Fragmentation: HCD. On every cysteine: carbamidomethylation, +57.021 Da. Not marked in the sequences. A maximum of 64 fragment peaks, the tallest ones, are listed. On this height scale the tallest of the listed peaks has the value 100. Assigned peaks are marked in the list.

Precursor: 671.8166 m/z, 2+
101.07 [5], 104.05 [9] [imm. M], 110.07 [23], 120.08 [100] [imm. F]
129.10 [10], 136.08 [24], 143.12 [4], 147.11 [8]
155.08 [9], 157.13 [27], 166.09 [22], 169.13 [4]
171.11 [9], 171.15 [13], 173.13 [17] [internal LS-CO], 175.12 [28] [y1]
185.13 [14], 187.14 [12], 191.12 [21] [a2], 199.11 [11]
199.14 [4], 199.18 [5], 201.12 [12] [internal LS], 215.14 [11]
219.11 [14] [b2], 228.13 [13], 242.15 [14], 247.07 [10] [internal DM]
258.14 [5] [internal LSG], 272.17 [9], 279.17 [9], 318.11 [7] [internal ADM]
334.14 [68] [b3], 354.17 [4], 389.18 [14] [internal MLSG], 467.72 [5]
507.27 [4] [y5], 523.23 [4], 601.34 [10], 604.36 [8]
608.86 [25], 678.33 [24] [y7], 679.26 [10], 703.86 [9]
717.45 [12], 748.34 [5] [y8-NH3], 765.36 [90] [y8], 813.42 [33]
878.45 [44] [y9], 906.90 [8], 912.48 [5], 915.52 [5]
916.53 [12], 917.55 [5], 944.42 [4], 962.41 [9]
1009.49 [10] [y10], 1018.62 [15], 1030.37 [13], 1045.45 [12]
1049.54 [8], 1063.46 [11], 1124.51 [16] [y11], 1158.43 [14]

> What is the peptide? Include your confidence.
FADMLSGNAGGFR
Posterior probability: 99%
Could also be: none

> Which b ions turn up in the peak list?
b2 and b3.

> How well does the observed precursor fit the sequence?
Calculated m/z: 671.8141; error: +3.8 ppm.

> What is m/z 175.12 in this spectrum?
The ion y1 gives the peak at m/z 175.12; it corresponds to the last residue (R), charge 1+.

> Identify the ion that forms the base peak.
The peak at m/z 120.08 comes from imm. F, that is, the immonium ion of phenylalanine.